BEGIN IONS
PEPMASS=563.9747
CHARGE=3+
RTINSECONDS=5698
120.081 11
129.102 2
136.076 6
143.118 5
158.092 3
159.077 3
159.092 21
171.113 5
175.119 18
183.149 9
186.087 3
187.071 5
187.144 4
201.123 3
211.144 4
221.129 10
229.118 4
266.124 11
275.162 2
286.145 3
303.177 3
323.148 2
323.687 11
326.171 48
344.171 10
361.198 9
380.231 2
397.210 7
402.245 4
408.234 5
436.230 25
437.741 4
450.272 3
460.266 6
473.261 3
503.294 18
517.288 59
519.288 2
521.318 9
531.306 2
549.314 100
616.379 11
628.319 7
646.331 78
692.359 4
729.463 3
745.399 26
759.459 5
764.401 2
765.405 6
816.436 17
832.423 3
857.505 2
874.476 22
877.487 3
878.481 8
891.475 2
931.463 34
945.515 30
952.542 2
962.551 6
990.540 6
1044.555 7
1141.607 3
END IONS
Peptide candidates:
* HQGLLPLDAVEGVWR: very strong, 99%
Modifications: none | Chemical formula: C77H120N22O21 | Precursor error: +1.4 ppm | Explained intensity: 83% | Bonds covered: 13 of 14 | Measured neutral mass: 1688.902 Da
Labelled peaks:
y1	175.119
y2	361.198
y3	460.266
y4	517.288
y5	646.331
y6	745.399
y7	816.436
y8	931.463
y9	1044.555
y10	1141.607
b2	266.124
b3	323.148
b4	436.230
b5	549.314
b5++	275.162
b6++	323.687
b7++	380.231
b8	874.476
b8++	437.741
b9	945.515
b9++	473.261
y1-NH3	158.092
y2-NH3	344.171
y5-H2O	628.319
b5-H2O	531.306
a4	408.234
a5	521.318
GL-CO internal	143.118
DA-CO internal	159.077
GL internal	171.113
LP-CO internal	183.149
QG internal	186.087
DA internal	187.071
LD-CO internal	201.123
LP internal	211.144
LD internal	229.118
PLD internal	326.171
PLDA internal	397.210
imm(W)	159.092

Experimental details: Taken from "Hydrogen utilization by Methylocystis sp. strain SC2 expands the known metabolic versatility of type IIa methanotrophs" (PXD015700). The sample is from Methylocystis hydrogenophila. Peptides were generated by digestion with trypsin. MS/MS acquired on Q Exactive.